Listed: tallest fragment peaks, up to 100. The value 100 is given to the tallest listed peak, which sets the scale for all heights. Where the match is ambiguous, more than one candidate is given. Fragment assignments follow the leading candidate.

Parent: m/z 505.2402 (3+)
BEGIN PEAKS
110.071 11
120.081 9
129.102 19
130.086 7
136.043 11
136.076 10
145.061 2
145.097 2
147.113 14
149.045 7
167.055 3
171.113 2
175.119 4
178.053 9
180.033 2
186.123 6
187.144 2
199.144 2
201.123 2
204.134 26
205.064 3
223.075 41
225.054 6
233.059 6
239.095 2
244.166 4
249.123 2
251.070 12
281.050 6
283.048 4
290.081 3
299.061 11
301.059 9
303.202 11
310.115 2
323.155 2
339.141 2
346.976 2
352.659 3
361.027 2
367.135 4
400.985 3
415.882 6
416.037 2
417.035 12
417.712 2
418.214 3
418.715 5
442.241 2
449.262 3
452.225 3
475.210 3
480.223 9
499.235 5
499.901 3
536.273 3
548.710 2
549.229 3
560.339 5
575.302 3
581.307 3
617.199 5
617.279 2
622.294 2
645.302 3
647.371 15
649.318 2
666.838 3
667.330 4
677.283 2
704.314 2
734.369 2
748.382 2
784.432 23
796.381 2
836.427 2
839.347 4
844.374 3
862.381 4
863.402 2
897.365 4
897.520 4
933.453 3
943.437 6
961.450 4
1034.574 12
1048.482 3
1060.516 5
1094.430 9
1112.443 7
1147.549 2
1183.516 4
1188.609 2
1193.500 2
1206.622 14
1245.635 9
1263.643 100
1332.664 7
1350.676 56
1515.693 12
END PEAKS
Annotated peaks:
* 147.113 = y1 +K
* 204.134 = y2 +G
* 303.202 = y3 +V
* 560.339 = y6 +GTV
* 647.371 = y7 +S
* 784.432 = y8 +H
* 897.520 = y9 +I
* 449.262 = y9(2+)
* 1034.574 = y10 +H
* 575.302 = y11(2+) +D
* 1206.622 = y12 +G
* 1263.643 = y13 +G
* 1350.676 = y14 +S
* 251.070 = b2 +M[+31.9898]S
* 617.199 = b6
* 1112.443 = b11
* 129.102 = y1-18
* 130.086 = y1-17
* 186.123 = y2-18
* 1188.609 = y12-18
* 1245.635 = y13-18
* 1332.664 = y14-18
* 666.838 = y14-18(2+)
* 667.330 = y14-17(2+)
* 233.059 = b2-18
* 290.081 = b3-18
* 1094.430 = b11-18
* 1193.500 = b12-18
* 136.043 = a1
* 223.075 = a2
* 499.235 = prec-18(3+)
* 145.061 = internal SG
* 199.144 = internal VV
* 201.123 = internal TV
* 310.115 = internal GDH
* 367.135 = internal GGDH
* 110.071 = imm(H)
Sequences that fit:
* M[+31.9898]SGGDHIHSGTVVGK: 85%
Modifications: dioxidation on M1
Molecular formula: C61H100N20O23S
Precursor error: -0.2 ppm
Matched intensity: 65%
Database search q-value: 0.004
Precursor neutral mass: 1512.699 Da
Order not shown by the fragments: G10-T11

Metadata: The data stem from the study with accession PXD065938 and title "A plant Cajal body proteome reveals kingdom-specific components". Origin (species): Nicotiana benthamiana. The sample: material: leaf nuclear fractions and isolated Cajal bodies; extract: fluorescence-activated sorted nuclei and particles, crosslink reversed; method: label-free, Orbitrap Exploris 480, top20 HCD; pooled peak list. The proteins were cleaved with trypsin. These are deconvoluted peaks, so an ion of higher charge, the precursor included, can appear at its 1+ m/z.